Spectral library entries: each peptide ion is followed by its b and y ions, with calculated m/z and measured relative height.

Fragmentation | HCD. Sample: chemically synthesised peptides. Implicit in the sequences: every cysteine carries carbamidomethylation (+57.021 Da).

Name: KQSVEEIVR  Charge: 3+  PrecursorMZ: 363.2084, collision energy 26
* mz=175.119 int=649 (y1)
* mz=194.139 int=65 (y3++)
* mz=257.161 int=356 (b2)
* mz=274.187 int=875 (y2)
* mz=344.193 int=261 (b3)
* mz=387.271 int=832 (y3)
* mz=443.261 int=512 (b4)
* mz=516.314 int=1000 (y4)
* mz=572.304 int=260 (b5)
* mz=645.357 int=276 (y5)
* mz=701.346 int=197 (b6)

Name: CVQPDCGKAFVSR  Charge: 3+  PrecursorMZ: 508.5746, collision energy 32
* mz=175.119 int=116 (y1)
* mz=260.106 int=162 (b2)
* mz=262.151 int=63 (y2)
* mz=361.219 int=48 (y3)
* mz=388.165 int=52 (b3)
* mz=462.740 int=189 (y8++)
* mz=508.288 int=1000 (y4)
* mz=520.253 int=75 (y9++)
* mz=568.779 int=495 (y10++)
* mz=579.325 int=196 (y5)
* mz=707.420 int=40 (y6)
* mz=764.441 int=72 (y7)
* mz=924.472 int=47 (y8)
* mz=1039.499 int=56 (y9)
* mz=1136.552 int=33 (y10)

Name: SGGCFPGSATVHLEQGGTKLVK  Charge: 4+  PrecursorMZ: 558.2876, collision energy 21
* mz=145.061 int=53 (b2)
* mz=147.113 int=26 (y1)
* mz=202.082 int=37 (b3)
* mz=362.113 int=113 (b4)
* mz=470.609 int=13 (y13+++)
* mz=509.181 int=115 (b5)
* mz=523.298 int=26 (y15+++)
* mz=542.305 int=38 (y16+++)
* mz=574.656 int=1000 (y17+++)
* mz=605.351 int=40 (y11++)
* mz=623.679 int=490 (y18+++)
* mz=654.885 int=19 (y12++)
* mz=677.023 int=79 (y19+++)
* mz=695.346 int=16 (b21+++)
* mz=696.030 int=81 (y20+++)
* mz=705.409 int=30 (y13++)
* mz=715.037 int=22 (y21+++)
* mz=740.928 int=14 (y14++)
* mz=784.444 int=14 (y15++)
* mz=812.954 int=38 (y16++)
* mz=861.481 int=95 (y17++)
* mz=935.015 int=13 (y18++)

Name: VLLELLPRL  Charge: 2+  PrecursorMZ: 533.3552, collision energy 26
* mz=132.102 int=11 (y1)
* mz=213.160 int=578 (b2)
* mz=326.244 int=133 (b3)
* mz=370.737 int=10 (y6++)
* mz=385.256 int=286 (y3)
* mz=427.279 int=210 (y7++)
* mz=455.286 int=121 (b4)
* mz=483.821 int=33 (y8++)
* mz=498.340 int=287 (y4)
* mz=568.370 int=66 (b5)
* mz=611.424 int=544 (y5)
* mz=681.455 int=31 (b6)
* mz=740.466 int=652 (y6)
* mz=853.551 int=1000 (y7)
* mz=966.635 int=81 (y8)

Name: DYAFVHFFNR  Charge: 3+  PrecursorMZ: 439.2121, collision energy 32
* mz=175.119 int=133 (y1)
* mz=279.098 int=113 (b2)
* mz=289.162 int=42 (y2)
* mz=350.135 int=14 (b3)
* mz=360.682 int=1000 (y5++)
* mz=410.217 int=231 (y6++)
* mz=436.230 int=312 (y3)
* mz=483.751 int=159 (y7++)
* mz=519.269 int=260 (y8++)
* mz=583.299 int=929 (y4)
* mz=720.358 int=734 (y5)
* mz=819.426 int=207 (y6)
* mz=966.494 int=35 (y7)